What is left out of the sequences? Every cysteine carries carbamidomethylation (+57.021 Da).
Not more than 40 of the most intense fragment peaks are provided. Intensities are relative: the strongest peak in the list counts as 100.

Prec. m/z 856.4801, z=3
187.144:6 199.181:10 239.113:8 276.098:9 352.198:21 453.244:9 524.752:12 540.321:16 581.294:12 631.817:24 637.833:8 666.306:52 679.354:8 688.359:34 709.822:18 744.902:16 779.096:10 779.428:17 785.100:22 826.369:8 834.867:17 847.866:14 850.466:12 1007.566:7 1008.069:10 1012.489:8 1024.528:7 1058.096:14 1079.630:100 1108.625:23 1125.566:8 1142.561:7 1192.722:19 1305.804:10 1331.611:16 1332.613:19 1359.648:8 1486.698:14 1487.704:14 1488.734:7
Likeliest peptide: TLHTTASNWLHLIPQTLSHLKR - highly likely
Molecular formula: C116H187N35O31
Monoisotopic mass: 2566.4132 Da
Intensity explained: 57%
Species: Homo sapiens
Measured neutral mass: 2566.418 Da
Order not shown by the fragments: T1-L2, A6-W9, P14-R22
Assigned peaks: 1079.630 is y9 | 688.359 is b12²⁺ | 631.817 is b11²⁺ | 1108.625 is y19²⁺ | 785.100 is y20³⁺ | 352.198 is b3 | 1192.722 is y10 | 540.321 is y9²⁺ | 744.902 is b13²⁺ | 1058.096 is y18²⁺ | 850.466 is prec-H2O³⁺ | 1008.069 is y17²⁺ 13C | 1305.804 is y11 | 453.244 is b4 | 679.354 is b12-H2O²⁺ | 1012.489 is b9 | 239.113 is int. HT | 1125.566 is b10 | 1007.566 is y17²⁺ | 187.144 is a2

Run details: The material is from Homo sapiens. Sample conditions: strain: U87 glioma cell line; genotype: EGFRvIII mutant; extract: phosphotyrosine immunoprecipitation. Cleaved with trypsin. Fragmented by HCD.